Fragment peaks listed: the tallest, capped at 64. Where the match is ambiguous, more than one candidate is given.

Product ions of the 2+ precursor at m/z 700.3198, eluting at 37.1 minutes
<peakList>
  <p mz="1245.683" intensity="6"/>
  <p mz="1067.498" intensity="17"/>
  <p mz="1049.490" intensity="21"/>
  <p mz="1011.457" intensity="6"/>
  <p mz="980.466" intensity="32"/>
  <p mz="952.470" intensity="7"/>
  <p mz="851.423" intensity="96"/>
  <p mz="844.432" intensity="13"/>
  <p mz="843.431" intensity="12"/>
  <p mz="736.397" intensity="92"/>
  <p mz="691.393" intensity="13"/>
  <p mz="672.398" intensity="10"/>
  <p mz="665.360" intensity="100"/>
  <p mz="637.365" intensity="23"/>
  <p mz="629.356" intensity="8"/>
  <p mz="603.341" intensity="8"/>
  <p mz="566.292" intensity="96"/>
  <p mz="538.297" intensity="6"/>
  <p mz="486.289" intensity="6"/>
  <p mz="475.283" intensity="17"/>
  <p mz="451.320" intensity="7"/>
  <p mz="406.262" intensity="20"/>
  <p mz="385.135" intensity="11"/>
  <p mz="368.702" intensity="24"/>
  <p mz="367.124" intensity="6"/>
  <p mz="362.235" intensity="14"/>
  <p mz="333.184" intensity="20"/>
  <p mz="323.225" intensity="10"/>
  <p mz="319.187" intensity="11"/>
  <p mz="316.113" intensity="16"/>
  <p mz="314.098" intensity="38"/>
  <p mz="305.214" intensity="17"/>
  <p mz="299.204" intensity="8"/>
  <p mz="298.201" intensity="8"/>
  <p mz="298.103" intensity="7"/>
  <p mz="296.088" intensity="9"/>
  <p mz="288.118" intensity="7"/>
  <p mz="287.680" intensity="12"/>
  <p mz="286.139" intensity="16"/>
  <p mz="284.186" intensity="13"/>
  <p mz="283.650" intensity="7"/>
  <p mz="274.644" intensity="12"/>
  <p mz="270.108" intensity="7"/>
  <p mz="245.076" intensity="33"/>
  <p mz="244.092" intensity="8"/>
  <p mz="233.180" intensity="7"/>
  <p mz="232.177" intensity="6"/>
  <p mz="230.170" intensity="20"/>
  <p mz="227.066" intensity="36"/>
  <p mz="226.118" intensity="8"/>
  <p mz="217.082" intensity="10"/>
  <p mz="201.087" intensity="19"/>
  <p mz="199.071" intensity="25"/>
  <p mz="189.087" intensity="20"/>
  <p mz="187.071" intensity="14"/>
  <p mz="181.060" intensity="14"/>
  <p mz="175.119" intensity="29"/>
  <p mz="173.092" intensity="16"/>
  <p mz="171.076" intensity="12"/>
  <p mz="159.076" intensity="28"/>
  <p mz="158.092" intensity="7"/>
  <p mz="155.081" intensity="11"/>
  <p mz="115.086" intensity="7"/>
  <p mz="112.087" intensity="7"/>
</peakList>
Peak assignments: internal-SA = 159.08, internal-AE-28 = 173.09, internal-AD = 187.07, internal-ES-28 = 189.09, internal-ES-18 = 199.07, internal-AE = 201.09, internal-ES = 217.08, y2-18 = 244.09, y2-17 = 245.08, internal-ESA-18 = 270.11, internal-VAD = 286.14, internal-ESA = 288.12, intact tag = 305.21, y3-17 = 316.11, b1 = 406.26, a2 = 538.30, b2 = 566.29, a3 = 637.37, b3 = 665.36, b4 = 736.40, b5 = 851.42, a6 = 952.47, b6 = 980.47, b7-18 = 1049.49, b7 = 1067.50
Best hit: [TMTpro]-TC[Carbamidomethyl]VADESAEN
Confidence in the match: high
Alternative assignments: none
Molecular formula: C49[13C]7H91N13[15N]2O24S | Calculated monoisotopic mass: 1398.6258 Da | Error: -0.5 ppm | Explained intensity: 61% | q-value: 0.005 | Protein: Albumin (ALB, P02768) | Neutral mass: 1398.625 Da

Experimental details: Sample organism: Homo sapiens. Digestion was done with trypsin. The fragmentation method was HCD, and the measurements were made on Orbitrap Exploris 480.